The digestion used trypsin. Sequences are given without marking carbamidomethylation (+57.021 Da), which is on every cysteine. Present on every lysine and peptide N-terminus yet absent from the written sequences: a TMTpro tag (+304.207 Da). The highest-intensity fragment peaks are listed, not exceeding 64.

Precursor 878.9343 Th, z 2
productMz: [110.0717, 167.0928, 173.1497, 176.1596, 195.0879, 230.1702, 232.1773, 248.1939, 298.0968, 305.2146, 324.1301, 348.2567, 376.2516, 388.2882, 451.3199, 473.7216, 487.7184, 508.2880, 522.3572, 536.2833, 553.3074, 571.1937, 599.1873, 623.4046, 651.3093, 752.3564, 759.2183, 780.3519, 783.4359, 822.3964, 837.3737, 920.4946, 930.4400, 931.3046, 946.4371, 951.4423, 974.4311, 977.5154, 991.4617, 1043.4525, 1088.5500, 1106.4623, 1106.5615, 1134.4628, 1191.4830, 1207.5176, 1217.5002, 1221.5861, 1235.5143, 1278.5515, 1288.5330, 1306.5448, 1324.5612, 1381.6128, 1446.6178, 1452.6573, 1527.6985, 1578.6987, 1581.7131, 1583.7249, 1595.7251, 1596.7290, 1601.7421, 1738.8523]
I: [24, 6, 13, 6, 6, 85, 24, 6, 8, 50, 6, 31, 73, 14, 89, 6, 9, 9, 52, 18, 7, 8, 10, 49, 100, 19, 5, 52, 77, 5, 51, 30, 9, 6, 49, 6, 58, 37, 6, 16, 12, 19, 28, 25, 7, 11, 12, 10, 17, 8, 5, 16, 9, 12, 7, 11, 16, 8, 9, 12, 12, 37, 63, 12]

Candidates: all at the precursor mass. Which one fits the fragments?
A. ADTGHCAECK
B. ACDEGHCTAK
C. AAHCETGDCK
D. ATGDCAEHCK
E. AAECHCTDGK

Answer: B

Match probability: 0.99
Peak labels: 110.0717 [imm. H]; 167.0928 [int(GH-28)]; 195.0879 [int(GH)]; 298.0968 [int(HC)]; 305.2146 [tag ion]; 324.1301 [int(EGH)]; 348.2567 [a1]; 376.2516 [b1]; 451.3199 [y1]; 487.7184 [b6^2]; 508.2880 [a2]; 522.3572 [y2]; 536.2833 [b2]; 623.4046 [y3]; 651.3093 [b3]; 752.3564 [a4]; 780.3519 [b4]; 783.4359 [y4]; 837.3737 [b5]; 920.4946 [y5]; 946.4371 [a6]; 974.4311 [b6]; 977.5154 [y6]; 1088.5500 [y7-18]; 1106.4623 [a7]; 1106.5615 [y7]; 1134.4628 [b7]; 1207.5176 [a8]; 1217.5002 [b8-18]; 1221.5861 [y8]; 1235.5143 [b8]; 1278.5515 [a9]; 1288.5330 [b9-18]; 1306.5448 [b9]; 1381.6128 [y9]